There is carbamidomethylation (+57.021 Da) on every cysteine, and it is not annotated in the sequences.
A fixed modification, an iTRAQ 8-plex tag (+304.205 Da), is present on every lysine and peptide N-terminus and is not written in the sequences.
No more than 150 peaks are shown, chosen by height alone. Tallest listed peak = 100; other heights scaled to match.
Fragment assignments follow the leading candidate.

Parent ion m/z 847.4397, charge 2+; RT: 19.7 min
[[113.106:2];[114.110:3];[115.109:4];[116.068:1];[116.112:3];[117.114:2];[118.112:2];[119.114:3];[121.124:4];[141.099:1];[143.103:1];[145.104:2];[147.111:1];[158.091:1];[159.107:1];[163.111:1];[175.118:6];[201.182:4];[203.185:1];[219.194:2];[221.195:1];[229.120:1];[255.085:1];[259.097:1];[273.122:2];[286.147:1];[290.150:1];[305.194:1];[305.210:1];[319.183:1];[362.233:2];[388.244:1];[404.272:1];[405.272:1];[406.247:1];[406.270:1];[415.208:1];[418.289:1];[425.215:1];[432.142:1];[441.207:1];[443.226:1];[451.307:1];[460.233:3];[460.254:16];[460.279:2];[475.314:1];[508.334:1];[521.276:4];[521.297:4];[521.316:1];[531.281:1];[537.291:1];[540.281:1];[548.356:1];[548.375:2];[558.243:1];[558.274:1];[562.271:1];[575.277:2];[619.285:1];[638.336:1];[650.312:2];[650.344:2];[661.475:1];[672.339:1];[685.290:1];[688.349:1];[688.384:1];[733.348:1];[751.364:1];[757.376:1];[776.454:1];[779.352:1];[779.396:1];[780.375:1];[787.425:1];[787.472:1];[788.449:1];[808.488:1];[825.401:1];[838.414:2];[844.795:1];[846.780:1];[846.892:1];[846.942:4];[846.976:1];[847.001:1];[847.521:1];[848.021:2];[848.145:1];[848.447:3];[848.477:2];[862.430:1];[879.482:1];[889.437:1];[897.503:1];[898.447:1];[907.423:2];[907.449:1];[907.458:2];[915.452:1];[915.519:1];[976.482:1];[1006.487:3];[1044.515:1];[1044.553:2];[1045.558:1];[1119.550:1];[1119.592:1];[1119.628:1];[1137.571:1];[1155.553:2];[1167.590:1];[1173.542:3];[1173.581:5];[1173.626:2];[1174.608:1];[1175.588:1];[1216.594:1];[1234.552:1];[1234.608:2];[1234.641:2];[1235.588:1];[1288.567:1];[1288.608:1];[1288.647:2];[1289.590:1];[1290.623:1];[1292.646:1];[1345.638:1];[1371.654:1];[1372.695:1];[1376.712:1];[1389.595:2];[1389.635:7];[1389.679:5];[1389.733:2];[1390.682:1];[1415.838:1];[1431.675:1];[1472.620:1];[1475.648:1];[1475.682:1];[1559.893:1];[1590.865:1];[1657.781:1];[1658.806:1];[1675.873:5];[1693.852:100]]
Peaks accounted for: y1 (175.118); y2 (290.150); y4 (460.254); y5 (575.277); y6 (688.349); y7 (787.425); y9 (1044.553); y10 (1173.581); y11 (1288.608); b2 (521.297); b5 (907.423); b6 (1006.487); b7 (1119.592); b8 (1234.608); y1-NH3 (158.091); y2-NH3 (273.122); y4-NH3 (443.226); y5-NH3 (558.243); y8-NH3 (898.447); y10-H2O (1155.553); b8-H2O (1216.594); p-H2O 2+ (838.414); p (1693.852); intact tag (305.210); reporter ion (113.106); reporter ion (114.110); reporter ion (115.109); reporter ion (116.112); reporter ion (117.114); reporter ion (118.112); reporter ion (119.114); y9 isotope (1045.558)
ID: TDEEQVIDGLDR
Confidence in the match: 99%
Also possible: none
Chemical formula: C63[13C]7H116N19[15N]O28; Monoisotopic mass: 1692.8473 Da; Explained intensity: 55%; Backbone bonds with an ion: 9 of 11; From protein: peptidylprolyl isomerase (Ahy_A04g019835, A0A445DGU8); Position in protein: 320-331; Observed mass: 1692.865 Da

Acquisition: Organism: Arachis hypogaea. The sample: run type: fraction series; material: shell; extract: high-pH reversed-phase peptide fraction; itraq channels: mixed treatment conditions. Cleavage enzyme: trypsin. Data acquired on TripleTOF 5600.